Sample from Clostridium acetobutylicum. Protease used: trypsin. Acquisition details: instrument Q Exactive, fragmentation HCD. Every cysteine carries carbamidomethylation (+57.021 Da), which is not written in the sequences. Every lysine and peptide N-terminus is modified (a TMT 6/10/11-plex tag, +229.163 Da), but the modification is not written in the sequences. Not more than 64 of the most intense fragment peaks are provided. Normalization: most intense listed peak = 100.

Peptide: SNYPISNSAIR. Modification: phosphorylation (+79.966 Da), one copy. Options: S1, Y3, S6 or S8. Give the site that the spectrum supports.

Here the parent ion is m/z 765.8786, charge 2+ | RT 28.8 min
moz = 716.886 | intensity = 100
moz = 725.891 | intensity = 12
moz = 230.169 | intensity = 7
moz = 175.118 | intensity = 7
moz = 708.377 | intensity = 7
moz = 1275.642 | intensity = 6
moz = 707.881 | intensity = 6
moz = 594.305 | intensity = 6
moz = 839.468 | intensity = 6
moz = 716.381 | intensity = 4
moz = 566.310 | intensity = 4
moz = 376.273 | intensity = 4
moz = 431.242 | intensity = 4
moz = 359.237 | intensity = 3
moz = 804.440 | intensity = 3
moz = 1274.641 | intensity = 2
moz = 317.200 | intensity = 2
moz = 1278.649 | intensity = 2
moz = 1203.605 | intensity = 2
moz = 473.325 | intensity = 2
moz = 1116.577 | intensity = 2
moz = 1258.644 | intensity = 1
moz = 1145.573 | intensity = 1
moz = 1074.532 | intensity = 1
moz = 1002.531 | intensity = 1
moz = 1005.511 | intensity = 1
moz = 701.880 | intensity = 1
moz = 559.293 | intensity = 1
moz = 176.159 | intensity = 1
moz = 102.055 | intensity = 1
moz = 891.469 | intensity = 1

Site = S8; peptide = SNYPISNS[+79.9663]AIR. The modification must be on S8, not on S6, to fit b6 at 891.469 and b7 at 1005.511. b3 at 594.305, b5 at 804.440 and b7 at 1005.511 can be matched with the modification on S8, but not with it on Y3. It is S8, and not S1, that fits b2 at 431.242, b3 at 594.305 and b5 at 804.440.

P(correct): 0.99
Ions assigned:
m/z 716.886: precursor-H3PO4^2
m/z 230.169: whole tag
m/z 175.118: y1
m/z 594.305: b3
m/z 839.468: y8-H3PO4
m/z 566.310: a3
m/z 431.242: b2
m/z 359.237: y3
m/z 804.440: b5
m/z 317.200: b1
m/z 1116.577: y10-H3PO4
m/z 1258.644: b10-H3PO4
m/z 1145.573: b9-H3PO4
m/z 1074.532: b8-H3PO4
m/z 1002.531: y9-H3PO4
m/z 1005.511: b7
m/z 891.469: b6